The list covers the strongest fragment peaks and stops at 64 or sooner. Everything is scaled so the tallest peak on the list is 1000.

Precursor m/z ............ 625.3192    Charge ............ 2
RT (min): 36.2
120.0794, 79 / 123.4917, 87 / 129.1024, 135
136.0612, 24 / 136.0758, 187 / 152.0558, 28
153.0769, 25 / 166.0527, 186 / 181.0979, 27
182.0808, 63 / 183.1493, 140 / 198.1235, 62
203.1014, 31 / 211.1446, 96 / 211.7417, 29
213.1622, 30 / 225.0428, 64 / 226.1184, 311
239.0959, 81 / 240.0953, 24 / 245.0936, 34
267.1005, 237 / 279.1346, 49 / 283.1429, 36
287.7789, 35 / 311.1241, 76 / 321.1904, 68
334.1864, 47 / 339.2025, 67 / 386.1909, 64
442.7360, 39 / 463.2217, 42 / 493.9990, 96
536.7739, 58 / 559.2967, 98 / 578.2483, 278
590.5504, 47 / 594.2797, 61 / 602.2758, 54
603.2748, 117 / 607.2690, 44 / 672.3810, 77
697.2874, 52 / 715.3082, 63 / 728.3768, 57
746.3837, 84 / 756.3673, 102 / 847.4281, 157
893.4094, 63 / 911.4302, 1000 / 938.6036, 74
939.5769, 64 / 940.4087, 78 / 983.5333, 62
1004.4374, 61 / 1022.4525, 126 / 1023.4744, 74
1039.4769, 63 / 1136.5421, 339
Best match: LPQPVHPDVTM(ox) 99%
Modifications: oxidation on M11
Formula: C55H88N14O17S
Calculated monoisotopic mass: 1248.6173 Da
Mass error: +5.3 ppm
Explained intensity: 61%
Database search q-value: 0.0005
Protein: E3 SUMO-protein ligase PIAS3 (PIAS3, Q9Y6X2)
Protein positions: 119-129
Organism: Homo sapiens
Observed mass: 1248.624 Da
What each peak is:
120.0794, 79 unknown / 123.4917, 87 unknown / 129.1024, 135 unknown
136.0612, 24 unknown / 136.0758, 187 unknown / 152.0558, 28 unknown
153.0769, 25 unknown / 166.0527, 186 y(1) / 181.0979, 27 unknown
182.0808, 63 unknown / 183.1493, 140 a(2) / 198.1235, 62 internal-PQ-CO
203.1014, 31 y(2)-CH4SO / 211.1446, 96 b(2) / 211.7417, 29 unknown
213.1622, 30 unknown / 225.0428, 64 unknown / 226.1184, 311 internal-PQ
239.0959, 81 unknown / 240.0953, 24 unknown / 245.0936, 34 unknown
267.1005, 237 y(2) / 279.1346, 49 unknown / 283.1429, 36 unknown
287.7789, 35 unknown / 311.1241, 76 unknown / 321.1904, 68 b(3)-H2O
334.1864, 47 internal-PVH / 339.2025, 67 b(3) / 386.1909, 64 unknown
442.7360, 39 b(8)++ / 463.2217, 42 unknown / 493.9990, 96 unknown
536.7739, 58 unknown / 559.2967, 98 internal-PQPVH / 578.2483, 278 y(5)
590.5504, 47 unknown / 594.2797, 61 unknown / 602.2758, 54 unknown
603.2748, 117 unknown / 607.2690, 44 unknown / 672.3810, 77 b(6)
697.2874, 52 unknown / 715.3082, 63 y(6) / 728.3768, 57 unknown
746.3837, 84 unknown / 756.3673, 102 unknown / 847.4281, 157 y(8)-CH4SO
893.4094, 63 y(8)-H2O / 911.4302, 1000 y(8) / 938.6036, 74 unknown
939.5769, 64 unknown / 940.4087, 78 unknown / 983.5333, 62 b(9)
1004.4374, 61 unknown / 1022.4525, 126 y(9)-NH3 / 1023.4744, 74 unknown
1039.4769, 63 y(9) / 1136.5421, 339 y(10)

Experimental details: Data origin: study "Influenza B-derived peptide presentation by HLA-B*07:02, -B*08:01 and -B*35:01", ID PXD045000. The sample under study is from Homo sapiens. Conditions of this sample: strain: C1R.B*35:01; material: B-lymphoblastoid cells; genotype: transfected with HLA-B*35:01; treatment: uninfected; extract: HLA class I peptides immunopurified with W6/32 antibody; fraction: pool 7. Protease digestion: not performed. Analysis was carried out on Q Exactive.